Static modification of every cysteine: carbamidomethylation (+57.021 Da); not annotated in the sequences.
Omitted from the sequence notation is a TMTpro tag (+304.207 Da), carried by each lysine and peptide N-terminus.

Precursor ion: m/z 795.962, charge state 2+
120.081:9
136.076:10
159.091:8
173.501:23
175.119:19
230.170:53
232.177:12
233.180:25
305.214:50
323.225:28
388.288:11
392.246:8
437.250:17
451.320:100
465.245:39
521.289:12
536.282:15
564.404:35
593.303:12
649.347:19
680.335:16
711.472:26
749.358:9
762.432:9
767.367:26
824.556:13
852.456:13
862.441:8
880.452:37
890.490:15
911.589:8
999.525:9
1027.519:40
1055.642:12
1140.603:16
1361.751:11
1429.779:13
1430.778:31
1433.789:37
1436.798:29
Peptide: CAGSSLFLK
Probability: 99%
Elemental formula: C59[13C]14H121N13[15N]4O19S
Monoisotopic mass: 1589.9096 Da
Observed mass: 1589.909 Da
Order taken from the database: none
Peak assignments:
120.081:9 = immonium F
136.076:10 = unassigned
159.091:8 = unassigned
173.501:23 = unassigned
175.119:19 = unassigned
230.170:53 = unassigned
232.177:12 = unassigned
233.180:25 = unassigned
305.214:50 = whole tag
323.225:28 = unassigned
388.288:11 = unassigned
392.246:8 = unassigned
437.250:17 = a1
451.320:100 = y1
465.245:39 = b1
521.289:12 = unassigned
536.282:15 = b2
564.404:35 = y2
593.303:12 = b3
649.347:19 = unassigned
680.335:16 = b4
711.472:26 = y3
749.358:9 = b5-H2O
762.432:9 = unassigned
767.367:26 = b5
824.556:13 = y4
852.456:13 = a6
862.441:8 = b6-H2O
880.452:37 = b6
890.490:15 = unassigned
911.589:8 = y5
999.525:9 = a7
1027.519:40 = b7
1055.642:12 = y7
1140.603:16 = b8
1361.751:11 = unassigned
1429.779:13 = unassigned
1430.778:31 = unassigned
1433.789:37 = unassigned
1436.798:29 = unassigned

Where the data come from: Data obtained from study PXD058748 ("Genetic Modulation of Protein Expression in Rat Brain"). The sample was obtained from Rattus norvegicus. Sample details: material: whole brain. Protein cleavage by trypsin. How were the spectra acquired? On Orbitrap Fusion, using HCD.